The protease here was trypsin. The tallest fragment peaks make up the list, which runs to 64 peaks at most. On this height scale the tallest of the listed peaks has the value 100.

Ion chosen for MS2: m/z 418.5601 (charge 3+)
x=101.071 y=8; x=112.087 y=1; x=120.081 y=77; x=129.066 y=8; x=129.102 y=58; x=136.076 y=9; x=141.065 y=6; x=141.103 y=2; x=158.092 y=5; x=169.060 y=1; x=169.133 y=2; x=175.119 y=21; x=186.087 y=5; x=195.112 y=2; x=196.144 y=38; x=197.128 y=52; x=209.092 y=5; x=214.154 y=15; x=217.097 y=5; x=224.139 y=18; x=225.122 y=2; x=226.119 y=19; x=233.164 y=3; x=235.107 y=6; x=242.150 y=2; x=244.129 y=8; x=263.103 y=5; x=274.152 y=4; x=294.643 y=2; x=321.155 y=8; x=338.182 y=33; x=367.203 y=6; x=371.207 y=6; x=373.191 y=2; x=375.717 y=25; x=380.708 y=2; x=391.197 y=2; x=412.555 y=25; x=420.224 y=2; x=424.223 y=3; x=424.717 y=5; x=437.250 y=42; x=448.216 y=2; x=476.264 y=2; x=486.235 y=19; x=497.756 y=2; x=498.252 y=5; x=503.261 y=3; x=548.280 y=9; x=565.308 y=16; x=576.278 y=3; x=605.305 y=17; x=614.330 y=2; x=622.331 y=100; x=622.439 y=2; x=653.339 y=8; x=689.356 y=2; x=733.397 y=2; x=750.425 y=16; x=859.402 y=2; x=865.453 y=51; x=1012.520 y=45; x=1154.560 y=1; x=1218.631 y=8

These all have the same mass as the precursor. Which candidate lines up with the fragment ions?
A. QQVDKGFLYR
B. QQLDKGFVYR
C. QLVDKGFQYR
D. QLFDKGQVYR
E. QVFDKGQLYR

Answer: D

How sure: 99%
Peak labels: 622.331 y5; 120.081 imm(F); 865.453 y7; 1012.520 y8; 437.250 y3; 338.182 y2; 375.717 y6^2+; 412.555 p-H2O^3+; 175.119 y1; 486.235 b4-H2O; 224.139 b2-H2O; 605.305 y5-NH3; 750.425 y6; 565.308 y4; 214.154 a2; 548.280 y4-NH3; 136.076 imm(Y); 101.071 a1; 244.129 int. DK; 321.155 y2-NH3; 367.203 y6-NH3^2+; 371.207 b3-H2O; 235.107 int. FD-CO; 186.087 int. GQ; 424.717 y7-NH3^2+; 498.252 y8-NH3^2+; 158.092 y1-NH3; 263.103 int. FD; 424.223 y7-H2O^2+; 497.756 y8-H2O^2+; 448.216 int. FDKG; 614.330 b5-H2O; 242.150 b2; 225.122 b2-NH3; 391.197 int. FDK; 420.224 y3-NH3; 689.356 b6; 733.397 y6-NH3; 112.087 imm(R-NH3)